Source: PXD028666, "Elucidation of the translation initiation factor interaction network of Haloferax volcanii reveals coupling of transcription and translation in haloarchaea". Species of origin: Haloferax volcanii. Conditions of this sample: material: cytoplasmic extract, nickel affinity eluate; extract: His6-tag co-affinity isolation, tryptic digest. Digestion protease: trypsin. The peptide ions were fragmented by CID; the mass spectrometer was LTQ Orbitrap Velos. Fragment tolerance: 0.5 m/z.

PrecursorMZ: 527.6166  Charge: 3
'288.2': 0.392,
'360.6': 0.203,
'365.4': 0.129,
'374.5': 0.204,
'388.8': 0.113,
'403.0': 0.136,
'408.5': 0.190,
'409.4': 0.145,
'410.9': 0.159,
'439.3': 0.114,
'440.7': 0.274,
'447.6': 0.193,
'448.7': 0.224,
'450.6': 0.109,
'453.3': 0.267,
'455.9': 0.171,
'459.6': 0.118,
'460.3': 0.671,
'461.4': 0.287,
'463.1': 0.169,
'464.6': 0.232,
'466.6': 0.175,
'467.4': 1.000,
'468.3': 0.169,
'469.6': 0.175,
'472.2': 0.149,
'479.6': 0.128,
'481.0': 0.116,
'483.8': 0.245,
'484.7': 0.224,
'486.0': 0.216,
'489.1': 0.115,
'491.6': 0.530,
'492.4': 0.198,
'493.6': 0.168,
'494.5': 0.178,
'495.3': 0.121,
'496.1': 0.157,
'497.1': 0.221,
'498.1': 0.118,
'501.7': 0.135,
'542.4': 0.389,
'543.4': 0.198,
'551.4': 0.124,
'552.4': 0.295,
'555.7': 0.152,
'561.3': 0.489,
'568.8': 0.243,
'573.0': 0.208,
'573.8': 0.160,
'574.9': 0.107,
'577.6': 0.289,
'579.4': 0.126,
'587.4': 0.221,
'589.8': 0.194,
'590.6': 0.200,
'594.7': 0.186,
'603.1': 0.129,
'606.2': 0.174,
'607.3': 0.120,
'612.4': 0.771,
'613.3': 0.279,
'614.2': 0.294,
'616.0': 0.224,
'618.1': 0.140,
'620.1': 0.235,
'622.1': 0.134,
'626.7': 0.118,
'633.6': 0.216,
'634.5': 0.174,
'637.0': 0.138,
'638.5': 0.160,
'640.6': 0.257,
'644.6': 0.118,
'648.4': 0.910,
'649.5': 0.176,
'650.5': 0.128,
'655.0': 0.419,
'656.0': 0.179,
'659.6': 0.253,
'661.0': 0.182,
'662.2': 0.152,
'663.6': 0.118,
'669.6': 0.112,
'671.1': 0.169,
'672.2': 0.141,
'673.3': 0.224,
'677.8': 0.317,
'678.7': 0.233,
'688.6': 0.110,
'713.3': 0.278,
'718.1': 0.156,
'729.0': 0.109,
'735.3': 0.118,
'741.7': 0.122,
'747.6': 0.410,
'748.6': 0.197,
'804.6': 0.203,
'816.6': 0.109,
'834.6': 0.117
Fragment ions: 288.2 y2, 374.5 b7^2, 403.0 b8^2, 460.3 y4, 461.4 y4 13C, 467.4 y9^2 or b9^2, 561.3 y5 or b11^2, 648.4 y6 or b6, 677.8 y13^2, 747.6 b7, 748.6 b7 13C
Match: NLHVLAVGESTGDLR [confident, 99%]
Formula: C67H113N21O23
Monoisotopic mass: 1579.8318 Da
Precursor mass error: -2.4 ppm
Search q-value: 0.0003